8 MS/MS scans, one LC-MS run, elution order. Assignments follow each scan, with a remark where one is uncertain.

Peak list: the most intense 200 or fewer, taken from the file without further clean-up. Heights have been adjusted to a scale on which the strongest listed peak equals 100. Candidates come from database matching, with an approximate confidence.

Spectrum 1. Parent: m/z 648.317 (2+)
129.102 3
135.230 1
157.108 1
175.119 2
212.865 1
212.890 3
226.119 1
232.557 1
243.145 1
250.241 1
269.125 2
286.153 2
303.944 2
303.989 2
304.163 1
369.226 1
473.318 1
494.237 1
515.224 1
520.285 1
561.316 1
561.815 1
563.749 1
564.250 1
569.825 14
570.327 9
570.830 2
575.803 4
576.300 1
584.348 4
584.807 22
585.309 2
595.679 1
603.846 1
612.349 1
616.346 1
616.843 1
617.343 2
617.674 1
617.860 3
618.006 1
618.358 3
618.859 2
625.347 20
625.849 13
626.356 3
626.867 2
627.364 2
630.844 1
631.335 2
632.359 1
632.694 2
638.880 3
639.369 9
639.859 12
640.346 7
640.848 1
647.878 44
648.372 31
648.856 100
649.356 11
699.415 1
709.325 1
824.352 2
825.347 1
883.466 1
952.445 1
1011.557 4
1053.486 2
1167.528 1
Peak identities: y1 = 175.119, y2 = 304.163, y5 = 709.325, y6 = 824.352, y7 = 952.445, y8 = 1053.486, y9 = 1167.528, b2 = 243.145, y1-H2O = 157.108, y2-H2O = 286.153, b2-NH3 = 226.119
Best hit: KNTKDEFEER [strong]
Monoisotopic mass: 1294.6153 Da
Observed mass: 1294.619 Da
Stretches of unproven order: E6-E8

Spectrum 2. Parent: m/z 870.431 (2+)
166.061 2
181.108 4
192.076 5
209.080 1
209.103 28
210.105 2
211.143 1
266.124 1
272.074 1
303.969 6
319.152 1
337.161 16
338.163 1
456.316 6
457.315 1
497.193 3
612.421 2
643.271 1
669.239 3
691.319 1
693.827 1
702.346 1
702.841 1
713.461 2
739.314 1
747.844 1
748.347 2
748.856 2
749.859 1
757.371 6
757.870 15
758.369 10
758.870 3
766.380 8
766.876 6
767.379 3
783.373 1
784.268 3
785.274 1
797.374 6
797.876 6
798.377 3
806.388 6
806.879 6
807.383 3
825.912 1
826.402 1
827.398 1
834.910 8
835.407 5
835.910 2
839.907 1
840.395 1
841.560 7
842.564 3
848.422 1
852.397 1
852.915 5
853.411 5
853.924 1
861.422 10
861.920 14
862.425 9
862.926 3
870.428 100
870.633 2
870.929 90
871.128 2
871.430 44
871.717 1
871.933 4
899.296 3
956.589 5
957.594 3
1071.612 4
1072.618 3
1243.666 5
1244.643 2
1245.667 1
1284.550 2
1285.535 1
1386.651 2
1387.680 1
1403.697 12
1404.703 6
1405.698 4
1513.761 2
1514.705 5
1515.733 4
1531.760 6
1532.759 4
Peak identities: y4 = 456.316, y5 = 612.421, y6 = 713.461, y7 = 841.560, y8 = 956.589, y9 = 1071.612, y11 = 1243.666, y12 = 1403.697, y12^2 = 702.346, y13 = 1531.760, y13^2 = 766.380, y14^2 = 834.910, b2 = 209.103, b3 = 337.161, b4 = 497.193, b6 = 669.239, b7 = 784.268, b8 = 899.296, b11 = 1284.550, b13^2 = 747.844, b14^2 = 797.374, y12-NH3 = 1386.651, y12-NH3^2 = 693.827, y13-H2O = 1513.761, y13-NH3 = 1514.705, y13-H2O^2 = 757.371, y13-NH3^2 = 757.870, y14-H2O^2 = 825.912, y14-NH3^2 = 826.402, b3-H2O = 319.152, a2 = 181.108, precursor-H2O^2 = 861.422, precursor-NH3^2 = 861.920, precursor^2 = 870.428, internal-PL = 211.143, internal-HQ = 266.124, b2 13C = 210.105, b3 13C = 338.163, y4 13C = 457.315, b13^2 13C = 748.347, y13-NH3^2 13C = 758.369, y13-NH3^2 13C2 = 758.870, y13^2 13C = 766.876, y13^2 13C2 = 767.379, b7 13C = 785.274, b14^2 13C = 797.876, b14^2 13C2 = 798.377, y14^2 13C = 835.407, y14^2 13C2 = 835.910, y7 13C = 842.564, precursor-NH3^2 13C = 862.425, precursor-NH3^2 13C2 = 862.926, precursor^2 13C = 870.929, precursor^2 13C2 = 871.430, precursor^2 13C3 = 871.933, y8 13C = 957.594, y9 13C = 1072.618, y12 13C = 1404.703, y12 13C2 = 1405.698, y13 13C = 1532.759
Best hit: AHQC[Carbamidomethyl]GDDDKTRPLVK [very strong]
Monoisotopic mass: 1738.8421 Da
Observed mass: 1738.847 Da
Stretches of unproven order: G5-D6, P12-L13

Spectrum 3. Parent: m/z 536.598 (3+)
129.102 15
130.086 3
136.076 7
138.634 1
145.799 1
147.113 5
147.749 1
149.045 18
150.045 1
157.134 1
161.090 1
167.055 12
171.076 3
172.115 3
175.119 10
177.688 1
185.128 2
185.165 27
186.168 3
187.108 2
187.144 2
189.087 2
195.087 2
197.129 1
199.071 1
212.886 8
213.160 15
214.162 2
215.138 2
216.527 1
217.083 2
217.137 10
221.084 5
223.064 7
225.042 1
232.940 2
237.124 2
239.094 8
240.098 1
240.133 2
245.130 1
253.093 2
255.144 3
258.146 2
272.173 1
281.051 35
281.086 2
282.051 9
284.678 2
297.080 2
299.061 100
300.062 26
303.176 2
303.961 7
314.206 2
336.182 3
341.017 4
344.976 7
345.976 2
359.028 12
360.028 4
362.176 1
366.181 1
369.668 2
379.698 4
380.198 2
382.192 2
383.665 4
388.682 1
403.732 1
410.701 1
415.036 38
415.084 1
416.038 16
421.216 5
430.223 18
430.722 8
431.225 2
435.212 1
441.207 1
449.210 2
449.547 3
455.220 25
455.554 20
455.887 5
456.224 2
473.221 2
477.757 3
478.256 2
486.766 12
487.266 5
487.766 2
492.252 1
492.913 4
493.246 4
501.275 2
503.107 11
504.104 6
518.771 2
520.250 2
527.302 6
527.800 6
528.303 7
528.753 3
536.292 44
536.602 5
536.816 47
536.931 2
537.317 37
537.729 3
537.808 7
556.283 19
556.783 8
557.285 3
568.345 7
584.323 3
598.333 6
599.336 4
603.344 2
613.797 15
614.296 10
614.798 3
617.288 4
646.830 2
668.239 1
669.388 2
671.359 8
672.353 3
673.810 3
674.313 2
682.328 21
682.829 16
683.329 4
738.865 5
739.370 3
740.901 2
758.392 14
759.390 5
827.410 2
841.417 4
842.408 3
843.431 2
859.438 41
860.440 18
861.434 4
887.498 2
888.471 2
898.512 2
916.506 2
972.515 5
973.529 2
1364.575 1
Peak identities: y1 = 175.119, y2 = 272.173, y4 = 501.275, y5 = 598.333, y7 = 841.417, y7^2 = 421.216, y9^2 = 556.283, y10^2 = 613.797, y11^2 = 682.328, y11^3 = 455.220, y12^2 = 738.865, y12^3 = 492.913, b2 = 245.130, b3 = 382.192, b7^2 = 441.207, y2-NH3 = 255.144, y11-NH3^2 = 673.810, a2 = 217.137, y11^3 13C = 455.554, y11^3 13C2 = 455.887, y11^3 13C3 = 456.224, y12^3 13C = 493.246, y9^2 13C = 556.783, y9^2 13C2 = 557.285, y5 13C = 599.336, y10^2 13C = 614.296, y10^2 13C2 = 614.798, y11-NH3^2 13C = 674.313, y11^2 13C = 682.829, y11^2 13C2 = 683.329, y12^2 13C = 739.370
Best hit: MLHDNRNEPTQPR [very strong]
Monoisotopic mass: 1606.7634 Da
Observed mass: 1606.772 Da
Stretches of unproven order: N5-R6, T10-Q11

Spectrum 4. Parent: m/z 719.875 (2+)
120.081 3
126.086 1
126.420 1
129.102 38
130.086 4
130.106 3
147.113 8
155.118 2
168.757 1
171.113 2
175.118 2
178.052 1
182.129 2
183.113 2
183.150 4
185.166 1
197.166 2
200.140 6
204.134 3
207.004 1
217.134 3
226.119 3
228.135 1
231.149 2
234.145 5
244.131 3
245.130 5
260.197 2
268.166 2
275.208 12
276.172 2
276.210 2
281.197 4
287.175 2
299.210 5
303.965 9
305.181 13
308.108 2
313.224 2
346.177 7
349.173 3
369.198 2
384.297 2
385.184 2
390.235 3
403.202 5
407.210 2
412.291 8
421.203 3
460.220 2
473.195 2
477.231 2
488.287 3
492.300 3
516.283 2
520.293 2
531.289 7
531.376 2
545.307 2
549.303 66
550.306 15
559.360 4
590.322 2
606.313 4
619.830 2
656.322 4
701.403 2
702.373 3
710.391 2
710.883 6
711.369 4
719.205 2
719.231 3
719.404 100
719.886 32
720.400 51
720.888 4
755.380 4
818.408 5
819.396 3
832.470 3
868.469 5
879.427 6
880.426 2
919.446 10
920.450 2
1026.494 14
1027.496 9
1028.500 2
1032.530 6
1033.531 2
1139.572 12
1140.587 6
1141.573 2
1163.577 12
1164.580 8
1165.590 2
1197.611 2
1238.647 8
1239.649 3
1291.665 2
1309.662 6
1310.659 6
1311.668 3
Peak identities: y1 = 147.113, y2 = 234.145, y3 = 349.173, y4 = 477.231, y5 = 590.322, y8 = 818.408, y9 = 919.446, y9^2 = 460.220, y10 = 1032.530, y11 = 1163.577, b2 = 276.172, b3 = 407.210, b4 = 520.293, y1-H2O = 129.102, y1-NH3 = 130.086, a4 = 492.300, precursor-NH3^2 = 711.369, F immonium = 120.081, y1-H2O 13C = 130.106, y9 13C = 920.450, y10 13C = 1033.531, y11 13C = 1164.580, y11 13C2 = 1165.590
Best hit: KFMITGGNLQDSK [very strong]
Monoisotopic mass: 1437.7286 Da
Observed mass: 1437.735 Da
Stretches of unproven order: K1-F2, G6-N8

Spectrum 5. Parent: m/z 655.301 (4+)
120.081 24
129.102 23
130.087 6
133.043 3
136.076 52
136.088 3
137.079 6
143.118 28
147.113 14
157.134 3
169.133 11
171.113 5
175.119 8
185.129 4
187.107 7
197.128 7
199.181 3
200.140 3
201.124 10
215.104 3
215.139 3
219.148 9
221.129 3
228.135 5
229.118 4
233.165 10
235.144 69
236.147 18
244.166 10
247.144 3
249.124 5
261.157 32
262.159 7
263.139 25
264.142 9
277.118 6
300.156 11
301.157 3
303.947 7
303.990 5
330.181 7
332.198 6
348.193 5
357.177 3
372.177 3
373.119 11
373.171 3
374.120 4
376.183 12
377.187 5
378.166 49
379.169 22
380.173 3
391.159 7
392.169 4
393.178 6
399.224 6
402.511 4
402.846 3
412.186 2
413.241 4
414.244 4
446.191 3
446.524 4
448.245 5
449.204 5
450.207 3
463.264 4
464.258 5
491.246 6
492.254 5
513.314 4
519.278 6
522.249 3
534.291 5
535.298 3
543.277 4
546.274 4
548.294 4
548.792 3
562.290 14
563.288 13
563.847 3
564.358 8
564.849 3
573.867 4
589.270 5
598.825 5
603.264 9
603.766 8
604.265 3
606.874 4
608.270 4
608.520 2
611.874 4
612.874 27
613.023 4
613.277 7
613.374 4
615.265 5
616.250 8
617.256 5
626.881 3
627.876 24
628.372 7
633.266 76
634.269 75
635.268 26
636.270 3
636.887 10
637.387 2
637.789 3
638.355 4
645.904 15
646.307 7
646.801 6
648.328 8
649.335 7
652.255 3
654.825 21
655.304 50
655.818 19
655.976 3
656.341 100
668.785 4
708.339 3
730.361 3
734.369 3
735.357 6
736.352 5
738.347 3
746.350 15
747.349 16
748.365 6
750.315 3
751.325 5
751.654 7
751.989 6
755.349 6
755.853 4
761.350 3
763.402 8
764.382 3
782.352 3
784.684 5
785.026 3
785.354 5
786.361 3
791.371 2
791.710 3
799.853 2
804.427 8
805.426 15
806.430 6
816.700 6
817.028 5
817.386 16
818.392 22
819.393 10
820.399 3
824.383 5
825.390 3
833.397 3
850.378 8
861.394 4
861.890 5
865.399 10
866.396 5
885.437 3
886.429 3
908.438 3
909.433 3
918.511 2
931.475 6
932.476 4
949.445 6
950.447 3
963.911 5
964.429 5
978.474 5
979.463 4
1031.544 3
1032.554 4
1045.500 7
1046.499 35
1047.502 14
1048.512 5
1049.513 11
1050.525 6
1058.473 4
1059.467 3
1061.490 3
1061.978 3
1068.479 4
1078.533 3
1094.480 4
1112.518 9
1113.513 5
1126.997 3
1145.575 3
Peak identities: y1 = 147.113, y4 = 448.245, y5 = 519.278, y6 = 648.328, y7 = 735.357, y8 = 850.378, y9 = 949.445, y10 = 1112.518, y17^2 = 963.911, y20^3 = 751.325, y22^3 = 816.700, b2 = 171.113, b9 = 908.438, b11 = 1078.533, y1-H2O = 129.102, y1-NH3 = 130.087, y10-H2O = 1094.480, y11-H2O^2 = 613.277, a2 = 143.118, precursor^4 = 655.304, C(cam) immonium = 133.043, Y immonium = 136.076, Y immonium 13C = 137.079, y20^3 13C = 751.654, y20^3 13C2 = 751.989, y22^3 13C = 817.028, y9 13C = 950.447, y10 13C = 1113.513
Best hit: GIPVMGHSEGIC[Carbamidomethyl]HMYVDSEASVDK [strong]
Monoisotopic mass: 2617.1611 Da
Observed mass: 2617.175 Da
Stretches of unproven order: G1-I2, P3-V4, M5-H7, S8-E9, G10-I11, C12-M14, S21-D23

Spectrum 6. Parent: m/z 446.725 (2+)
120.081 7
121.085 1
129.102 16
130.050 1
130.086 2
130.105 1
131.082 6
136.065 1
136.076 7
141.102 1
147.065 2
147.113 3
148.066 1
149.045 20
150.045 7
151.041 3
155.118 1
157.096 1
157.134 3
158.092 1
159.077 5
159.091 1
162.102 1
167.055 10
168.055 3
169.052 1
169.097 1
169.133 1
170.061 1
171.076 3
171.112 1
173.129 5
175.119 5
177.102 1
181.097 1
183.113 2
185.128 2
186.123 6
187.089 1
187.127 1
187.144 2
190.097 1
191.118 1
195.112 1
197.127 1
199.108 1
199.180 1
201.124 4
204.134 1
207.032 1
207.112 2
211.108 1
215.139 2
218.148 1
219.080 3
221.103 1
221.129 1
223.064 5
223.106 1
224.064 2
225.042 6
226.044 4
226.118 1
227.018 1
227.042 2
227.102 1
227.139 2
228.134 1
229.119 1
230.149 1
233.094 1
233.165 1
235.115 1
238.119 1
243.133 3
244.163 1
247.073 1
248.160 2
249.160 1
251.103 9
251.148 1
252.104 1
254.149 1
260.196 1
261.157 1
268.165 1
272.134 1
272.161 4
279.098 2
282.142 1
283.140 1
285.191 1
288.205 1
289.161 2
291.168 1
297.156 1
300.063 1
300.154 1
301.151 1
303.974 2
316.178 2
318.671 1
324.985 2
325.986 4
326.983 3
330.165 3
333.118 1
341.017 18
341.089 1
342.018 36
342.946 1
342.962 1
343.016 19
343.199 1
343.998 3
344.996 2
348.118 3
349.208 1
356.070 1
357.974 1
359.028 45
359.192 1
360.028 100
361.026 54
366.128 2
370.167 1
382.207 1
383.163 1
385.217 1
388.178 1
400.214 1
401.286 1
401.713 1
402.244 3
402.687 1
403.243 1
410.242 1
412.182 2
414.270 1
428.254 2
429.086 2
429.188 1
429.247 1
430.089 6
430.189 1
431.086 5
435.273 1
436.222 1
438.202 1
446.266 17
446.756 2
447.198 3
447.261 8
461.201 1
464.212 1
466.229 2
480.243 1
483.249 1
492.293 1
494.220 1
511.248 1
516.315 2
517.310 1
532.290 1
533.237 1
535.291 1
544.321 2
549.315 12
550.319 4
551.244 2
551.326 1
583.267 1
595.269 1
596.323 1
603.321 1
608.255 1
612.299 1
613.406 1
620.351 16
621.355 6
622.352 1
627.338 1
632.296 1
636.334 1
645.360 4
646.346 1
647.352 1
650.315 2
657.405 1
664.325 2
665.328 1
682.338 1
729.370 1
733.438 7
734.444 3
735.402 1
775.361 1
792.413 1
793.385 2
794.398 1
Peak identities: y1 = 147.113, y2 = 204.134, y3 = 261.157, y7^2 = 282.142, y8 = 650.315, b1 = 130.050, b2 = 243.133, b3 = 330.165, y1-H2O = 129.102, y1-NH3 = 130.086, y2-H2O = 186.123, a2 = 215.139, y1-H2O 13C = 130.105, y2-H2O 13C = 187.127
Best hit: [Acetyl]-SLSSGASGGK [weak]
Observed mass: 891.435 Da
Apparently also in the isolation window: SALAFLNR (2+), giving b2 = 159.077, y1 = 175.119, b3 = 272.161, y2 = 289.161, b4 = 343.199, y3 = 402.244, y4 = 549.315, y5 = 620.351, y6 = 733.438

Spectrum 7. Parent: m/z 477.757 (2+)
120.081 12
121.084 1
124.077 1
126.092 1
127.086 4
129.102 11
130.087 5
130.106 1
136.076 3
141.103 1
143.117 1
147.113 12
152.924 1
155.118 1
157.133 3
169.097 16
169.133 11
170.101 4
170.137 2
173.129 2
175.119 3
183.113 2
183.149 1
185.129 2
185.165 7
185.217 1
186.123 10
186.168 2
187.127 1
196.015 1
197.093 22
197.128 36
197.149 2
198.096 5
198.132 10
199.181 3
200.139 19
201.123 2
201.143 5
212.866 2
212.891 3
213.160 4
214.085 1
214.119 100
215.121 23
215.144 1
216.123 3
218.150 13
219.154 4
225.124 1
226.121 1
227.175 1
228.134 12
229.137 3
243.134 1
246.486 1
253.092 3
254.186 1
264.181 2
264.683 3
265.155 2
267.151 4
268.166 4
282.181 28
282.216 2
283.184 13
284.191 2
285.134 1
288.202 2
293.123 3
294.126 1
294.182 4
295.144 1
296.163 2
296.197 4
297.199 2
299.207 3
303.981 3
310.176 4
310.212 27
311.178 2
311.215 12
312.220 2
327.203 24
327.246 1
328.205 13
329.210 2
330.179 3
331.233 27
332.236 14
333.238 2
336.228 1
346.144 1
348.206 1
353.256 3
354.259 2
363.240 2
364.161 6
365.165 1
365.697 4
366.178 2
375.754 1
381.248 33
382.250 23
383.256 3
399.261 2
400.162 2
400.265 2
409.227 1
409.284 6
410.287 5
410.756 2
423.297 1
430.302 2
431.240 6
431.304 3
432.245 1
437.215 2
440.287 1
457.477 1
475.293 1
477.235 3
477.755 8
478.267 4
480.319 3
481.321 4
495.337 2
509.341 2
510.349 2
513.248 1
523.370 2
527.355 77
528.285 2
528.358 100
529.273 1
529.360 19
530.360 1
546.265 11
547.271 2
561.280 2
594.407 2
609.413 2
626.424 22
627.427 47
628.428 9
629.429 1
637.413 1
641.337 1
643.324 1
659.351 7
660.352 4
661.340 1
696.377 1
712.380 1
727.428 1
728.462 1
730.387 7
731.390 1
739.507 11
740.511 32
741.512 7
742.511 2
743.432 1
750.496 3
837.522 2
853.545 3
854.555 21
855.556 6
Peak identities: y1 = 147.113, y2 = 294.182, y3 = 431.240, y4 = 546.265, y5 = 659.351, y5^2 = 330.179, y6 = 730.387, y6^2 = 365.697, b2 = 225.124, b3 = 296.163, y1-H2O = 129.102, y1-NH3 = 130.087, y5-H2O = 641.337, y6-H2O = 712.380, b6-H2O = 643.324, a2 = 197.128, a3 = 268.166, precursor^2 = 477.755, F immonium = 120.081, F immonium 13C = 121.084, y1-H2O 13C = 130.106, a2 13C = 198.132, y3 13C = 432.245, y4 13C = 547.271, y5 13C = 660.352, y6 13C = 731.390
Best hit: [Gln->pyro-Glu]-QLALDHFK [strong]
Monoisotopic mass: 953.4971 Da
Observed mass: 953.499 Da
Stretches of unproven order: Q1-L2
Apparently also in the isolation window: VNIVPVIAK (2+), giving b2 = 214.119, y2 = 218.150, b3 = 327.203, y3 = 331.233, y4 = 430.302, y5 = 527.355, y6 = 626.424, y7 = 739.507, y8 = 853.545

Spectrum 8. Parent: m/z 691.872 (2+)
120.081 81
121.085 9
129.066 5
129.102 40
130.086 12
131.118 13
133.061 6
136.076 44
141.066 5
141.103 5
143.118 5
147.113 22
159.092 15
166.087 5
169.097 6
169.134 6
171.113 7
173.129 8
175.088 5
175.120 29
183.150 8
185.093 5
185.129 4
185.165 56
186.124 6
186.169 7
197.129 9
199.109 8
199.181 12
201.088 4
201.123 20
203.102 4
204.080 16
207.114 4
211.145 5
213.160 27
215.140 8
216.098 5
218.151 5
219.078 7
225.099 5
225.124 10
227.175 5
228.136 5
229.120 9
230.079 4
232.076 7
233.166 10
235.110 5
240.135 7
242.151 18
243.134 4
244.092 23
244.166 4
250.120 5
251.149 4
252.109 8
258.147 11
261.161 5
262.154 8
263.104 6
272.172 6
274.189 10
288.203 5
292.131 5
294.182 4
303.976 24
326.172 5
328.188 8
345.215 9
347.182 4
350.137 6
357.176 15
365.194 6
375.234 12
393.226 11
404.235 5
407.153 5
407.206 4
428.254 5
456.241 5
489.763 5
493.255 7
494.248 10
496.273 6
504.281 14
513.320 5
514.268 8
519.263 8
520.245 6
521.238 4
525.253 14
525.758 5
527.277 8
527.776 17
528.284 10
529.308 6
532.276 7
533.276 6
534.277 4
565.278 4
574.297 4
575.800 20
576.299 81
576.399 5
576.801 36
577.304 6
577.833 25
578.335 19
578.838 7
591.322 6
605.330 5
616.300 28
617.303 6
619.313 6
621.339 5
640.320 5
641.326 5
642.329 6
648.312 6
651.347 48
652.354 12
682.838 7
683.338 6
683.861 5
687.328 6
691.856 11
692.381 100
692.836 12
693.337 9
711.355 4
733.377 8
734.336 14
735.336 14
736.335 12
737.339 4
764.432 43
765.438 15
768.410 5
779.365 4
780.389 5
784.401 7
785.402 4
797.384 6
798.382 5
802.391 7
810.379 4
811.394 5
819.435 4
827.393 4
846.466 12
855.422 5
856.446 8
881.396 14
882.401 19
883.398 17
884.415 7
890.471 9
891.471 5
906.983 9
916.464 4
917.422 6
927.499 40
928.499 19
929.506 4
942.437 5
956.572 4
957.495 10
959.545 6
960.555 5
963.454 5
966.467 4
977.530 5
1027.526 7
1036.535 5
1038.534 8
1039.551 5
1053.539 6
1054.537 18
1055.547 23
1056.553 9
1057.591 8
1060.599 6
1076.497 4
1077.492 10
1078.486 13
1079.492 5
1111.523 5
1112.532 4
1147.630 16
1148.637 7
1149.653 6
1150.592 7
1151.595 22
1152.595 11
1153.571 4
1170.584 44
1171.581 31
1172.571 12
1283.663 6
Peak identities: y1 = 175.120, y2 = 262.154, y3 = 375.234, y4 = 504.281, y5 = 651.347, y5^2 = 326.172, y6 = 764.432, y7 = 927.499, y8 = 1055.547, y9 = 1170.584, y10 = 1283.663, y10^2 = 642.329, b2 = 213.160, b3 = 328.188, b4 = 456.241, b5 = 619.313, y8-NH3 = 1038.534, y9-NH3 = 1153.571, a2 = 185.165, a4 = 428.254, internal-LDQ = 357.176, internal-LDQY = 520.245, F immonium = 120.081, Y immonium = 136.076, F immonium 13C = 121.085, a2 13C = 186.169, y5 13C = 652.354, y6 13C = 765.438, y7 13C = 928.499, y7 13C2 = 929.506, y8 13C = 1056.553, y9 13C = 1171.581
Best hit: VLDQYIFELSR [very strong]
Monoisotopic mass: 1381.7242 Da
Observed mass: 1381.729 Da
Stretches of unproven order: none
Apparently also in the isolation window: HNIQFSSFDIFSDEEVR (3+), giving b2 = 252.109, y2 = 274.189, b3 = 365.194, b4 = 493.255, y4 = 532.276, b5 = 640.320, y6 = 734.336

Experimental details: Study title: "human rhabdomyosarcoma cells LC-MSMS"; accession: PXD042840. This sample is of Homo sapiens origin. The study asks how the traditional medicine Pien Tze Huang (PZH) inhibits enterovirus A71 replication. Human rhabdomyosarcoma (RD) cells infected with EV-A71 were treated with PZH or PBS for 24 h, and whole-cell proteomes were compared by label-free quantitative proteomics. Sample conditions: strain: RD cell line; EV-A71 strain H; material: cells; medium: DMEM with 2% FBS; treatment: EV-A71 infection + vehicle (PBS); dose: MOI 0.01; time: 24 h. Proteins were subjected to digestion with trypsin. Instrument: Q Exactive HF; fragmentation: HCD.